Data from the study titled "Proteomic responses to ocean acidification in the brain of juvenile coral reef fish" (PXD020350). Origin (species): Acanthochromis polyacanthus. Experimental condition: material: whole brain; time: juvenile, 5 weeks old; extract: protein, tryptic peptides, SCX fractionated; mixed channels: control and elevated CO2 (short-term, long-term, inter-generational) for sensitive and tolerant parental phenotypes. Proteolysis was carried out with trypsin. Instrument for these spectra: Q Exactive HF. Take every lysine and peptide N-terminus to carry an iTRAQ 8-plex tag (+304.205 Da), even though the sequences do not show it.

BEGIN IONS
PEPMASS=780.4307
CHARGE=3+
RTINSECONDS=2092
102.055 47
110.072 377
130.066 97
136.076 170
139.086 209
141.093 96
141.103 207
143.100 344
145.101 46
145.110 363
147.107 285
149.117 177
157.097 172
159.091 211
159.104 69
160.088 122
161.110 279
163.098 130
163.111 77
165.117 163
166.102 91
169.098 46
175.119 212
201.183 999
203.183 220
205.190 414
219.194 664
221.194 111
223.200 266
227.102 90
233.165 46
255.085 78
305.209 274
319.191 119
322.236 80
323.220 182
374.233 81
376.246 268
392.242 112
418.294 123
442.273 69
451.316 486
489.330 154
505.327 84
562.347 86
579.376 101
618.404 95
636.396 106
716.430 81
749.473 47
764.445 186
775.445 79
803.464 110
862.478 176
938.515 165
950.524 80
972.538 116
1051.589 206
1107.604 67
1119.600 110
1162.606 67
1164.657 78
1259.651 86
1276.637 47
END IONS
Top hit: SLLEDWNNLFSHQK
ID confidence: 90%
Alternatives: none found
Molecular formula: C92[13C]14H163N27[15N]2O30
Calculated monoisotopic mass: 2338.2531 Da
Mass error: +7.3 ppm
Share of listed intensity explained: 22%
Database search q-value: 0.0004
Source protein: Transcription factor A, mitochondrial (A0A3Q1FCH0)
Location: 187-200
Organism: Acanthochromis polyacanthus
Identified fragments:
m/z 451.32: y1
m/z 110.07: imm H
m/z 305.21: intact tag
m/z 159.09: imm W
m/z 862.48: b5
m/z 392.24: b1
m/z 803.46: y4
m/z 579.38: y2
m/z 618.40: b3
m/z 562.35: y2-NH3
m/z 505.33: b2
m/z 716.43: y3
m/z 950.52: y5
m/z 1162.61: b7
m/z 102.06: imm E
m/z 1276.64: b8